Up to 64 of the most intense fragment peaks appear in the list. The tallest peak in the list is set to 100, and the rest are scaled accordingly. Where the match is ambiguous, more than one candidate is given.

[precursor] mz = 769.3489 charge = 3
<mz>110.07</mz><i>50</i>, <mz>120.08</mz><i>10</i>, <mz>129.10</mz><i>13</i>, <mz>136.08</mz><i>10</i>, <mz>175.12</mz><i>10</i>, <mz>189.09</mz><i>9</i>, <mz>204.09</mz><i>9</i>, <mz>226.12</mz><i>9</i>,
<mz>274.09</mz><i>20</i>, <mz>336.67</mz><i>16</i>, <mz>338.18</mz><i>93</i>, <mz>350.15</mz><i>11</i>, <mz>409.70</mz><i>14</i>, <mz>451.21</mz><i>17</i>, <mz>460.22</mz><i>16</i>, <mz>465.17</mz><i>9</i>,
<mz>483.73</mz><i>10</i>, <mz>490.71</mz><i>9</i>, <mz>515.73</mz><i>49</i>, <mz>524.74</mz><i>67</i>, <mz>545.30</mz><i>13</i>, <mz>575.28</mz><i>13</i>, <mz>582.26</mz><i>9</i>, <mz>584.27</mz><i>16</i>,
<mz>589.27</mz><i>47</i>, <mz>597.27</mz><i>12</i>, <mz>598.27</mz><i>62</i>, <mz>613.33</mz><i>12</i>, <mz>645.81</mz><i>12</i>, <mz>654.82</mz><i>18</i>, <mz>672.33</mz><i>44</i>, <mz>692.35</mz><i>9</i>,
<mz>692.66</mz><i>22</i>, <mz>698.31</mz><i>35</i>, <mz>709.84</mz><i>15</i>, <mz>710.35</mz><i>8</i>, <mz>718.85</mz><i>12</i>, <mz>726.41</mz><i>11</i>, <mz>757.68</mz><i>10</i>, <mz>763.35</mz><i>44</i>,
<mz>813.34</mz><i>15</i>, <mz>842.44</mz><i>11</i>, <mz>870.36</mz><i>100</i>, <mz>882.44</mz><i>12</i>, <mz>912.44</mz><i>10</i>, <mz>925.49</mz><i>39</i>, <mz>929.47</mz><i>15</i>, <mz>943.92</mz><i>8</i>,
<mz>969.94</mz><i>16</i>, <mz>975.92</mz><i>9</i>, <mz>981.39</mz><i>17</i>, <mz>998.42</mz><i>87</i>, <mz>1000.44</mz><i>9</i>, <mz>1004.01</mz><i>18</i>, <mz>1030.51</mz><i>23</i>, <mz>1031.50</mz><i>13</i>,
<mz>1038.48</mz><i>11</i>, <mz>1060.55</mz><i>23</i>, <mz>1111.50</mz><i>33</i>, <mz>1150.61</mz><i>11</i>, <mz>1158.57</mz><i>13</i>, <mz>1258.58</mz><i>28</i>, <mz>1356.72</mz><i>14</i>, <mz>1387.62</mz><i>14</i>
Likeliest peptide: ETHDVSLHEFIQGDTSGDYR
Probability correct: 99%
Matched intensity: 69%; Backbone bonds with an ion: 14 of 19; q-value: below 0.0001; Measured neutral mass: 2305.025 Da; Order not fixed by the main ion series: E1-T2, S6-H8, S16-D18
Peak identities:
<mz>110.07</mz><i>50</i> <H immonium>, <mz>120.08</mz><i>10</i> <F immonium>, <mz>129.10</mz><i>13</i> <?>, <mz>136.08</mz><i>10</i> <Y immonium>, <mz>175.12</mz><i>10</i> <y1>, <mz>189.09</mz><i>9</i> <?>, <mz>204.09</mz><i>9</i> <?>, <mz>226.12</mz><i>9</i> <?>,
<mz>274.09</mz><i>20</i> <?>, <mz>336.67</mz><i>16</i> <?>, <mz>338.18</mz><i>93</i> <y2>, <mz>350.15</mz><i>11</i> <b3-H2O>, <mz>409.70</mz><i>14</i> <?>, <mz>451.21</mz><i>17</i> <b8-H2O++>, <mz>460.22</mz><i>16</i> <b8++>, <mz>465.17</mz><i>9</i> <b4-H2O>,
<mz>483.73</mz><i>10</i> <?>, <mz>490.71</mz><i>9</i> <y9-H2O++>, <mz>515.73</mz><i>49</i> <b9-H2O++>, <mz>524.74</mz><i>67</i> <b9++>, <mz>545.30</mz><i>13</i> <?>, <mz>575.28</mz><i>13</i> <?>, <mz>582.26</mz><i>9</i> <b5>, <mz>584.27</mz><i>16</i> <?>,
<mz>589.27</mz><i>47</i> <b10-H2O++>, <mz>597.27</mz><i>12</i> <y5>, <mz>598.27</mz><i>62</i> <b10++>, <mz>613.33</mz><i>12</i> <?>, <mz>645.81</mz><i>12</i> <b11-H2O++>, <mz>654.82</mz><i>18</i> <b11++>, <mz>672.33</mz><i>44</i> <?>, <mz>692.35</mz><i>9</i> <?>,
<mz>692.66</mz><i>22</i> <y18+++>, <mz>698.31</mz><i>35</i> <y6>, <mz>709.84</mz><i>15</i> <b12-H2O++>, <mz>710.35</mz><i>8</i> <?>, <mz>718.85</mz><i>12</i> <b12++>, <mz>726.41</mz><i>11</i> <?>, <mz>757.68</mz><i>10</i> <?>, <mz>763.35</mz><i>44</i> <parent-H2O+++>,
<mz>813.34</mz><i>15</i> <y7>, <mz>842.44</mz><i>11</i> <?>, <mz>870.36</mz><i>100</i> <y8>, <mz>882.44</mz><i>12</i> <?>, <mz>912.44</mz><i>10</i> <y16++>, <mz>925.49</mz><i>39</i> <?>, <mz>929.47</mz><i>15</i> <?>, <mz>943.92</mz><i>8</i> <?>,
<mz>969.94</mz><i>16</i> <y17++>, <mz>975.92</mz><i>9</i> <b18-H2O++>, <mz>981.39</mz><i>17</i> <y9-NH3>, <mz>998.42</mz><i>87</i> <y9>, <mz>1000.44</mz><i>9</i> <?>, <mz>1004.01</mz><i>18</i> <?>, <mz>1030.51</mz><i>23</i> <?>, <mz>1031.50</mz><i>13</i> <?>,
<mz>1038.48</mz><i>11</i> <y18++>, <mz>1060.55</mz><i>23</i> <?>, <mz>1111.50</mz><i>33</i> <y10>, <mz>1150.61</mz><i>11</i> <?>, <mz>1158.57</mz><i>13</i> <?>, <mz>1258.58</mz><i>28</i> <y11>, <mz>1356.72</mz><i>14</i> <?>, <mz>1387.62</mz><i>14</i> <y12>
Probably mixed in: TSLSRPPWPQQTSAVPAEEAR/3 at m/z 770.06, with b2 = 189.09; b5 = 545.30; y5 = 575.28; y6 = 672.33; y8 = 842.44; b8 = 925.49; y9 = 929.47; y10 = 1030.51; b10 = 1150.61; y11 = 1158.57

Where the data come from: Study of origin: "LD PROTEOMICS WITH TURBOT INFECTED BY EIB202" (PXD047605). Origin (species): Scophthalmus maximus. The sample: material: liver lipid droplets; time: 48 hours post-injection; treatment: PBS injection (control). The sample was digested using trypsin. Recorded with HCD fragmentation (instrument: Q Exactive HF).